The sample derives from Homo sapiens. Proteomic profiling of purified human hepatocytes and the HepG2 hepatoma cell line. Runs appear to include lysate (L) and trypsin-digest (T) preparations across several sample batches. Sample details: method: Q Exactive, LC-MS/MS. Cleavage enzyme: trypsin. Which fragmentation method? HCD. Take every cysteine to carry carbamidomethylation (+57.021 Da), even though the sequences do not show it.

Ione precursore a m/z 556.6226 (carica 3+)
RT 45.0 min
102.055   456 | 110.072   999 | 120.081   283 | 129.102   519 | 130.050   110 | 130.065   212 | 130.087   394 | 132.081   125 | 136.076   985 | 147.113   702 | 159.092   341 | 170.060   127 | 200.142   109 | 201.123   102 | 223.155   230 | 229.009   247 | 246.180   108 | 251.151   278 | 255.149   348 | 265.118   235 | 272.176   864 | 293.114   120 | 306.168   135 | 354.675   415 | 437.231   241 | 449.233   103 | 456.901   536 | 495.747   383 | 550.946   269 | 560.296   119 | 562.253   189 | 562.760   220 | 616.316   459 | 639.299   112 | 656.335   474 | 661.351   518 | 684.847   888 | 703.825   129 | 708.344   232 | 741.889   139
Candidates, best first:
1) WIHIEGRN(+0.98)ASEQVK (more likely than not)
2) WIHIEGRNASEQ(+0.98)VK (less likely)
The site of the modification is ambiguous.
Protein match: Ketohexokinase (KHK, P50053); Residues: 135-148; Protein's organism: Homo sapiens; Measured neutral mass: 1666.846 Da
Matched peaks under the best match:
- 147.113: y1
- 246.180: y2
- 661.351: y6
- 616.316: y11++
- 684.847: y12++
- 456.901: y12+++
- 437.231: b3
- 129.102: y1-H2O
- 130.087: y1-NH3
- 495.747: b8-NH3++
- 639.299: b11-NH3++
- 272.176: a2
- 550.946: parent-NH3+++
- 223.155: int IH-CO
- 251.151: int IH
- 102.055: immonium E
- 110.072: immonium H
- 159.092: immonium W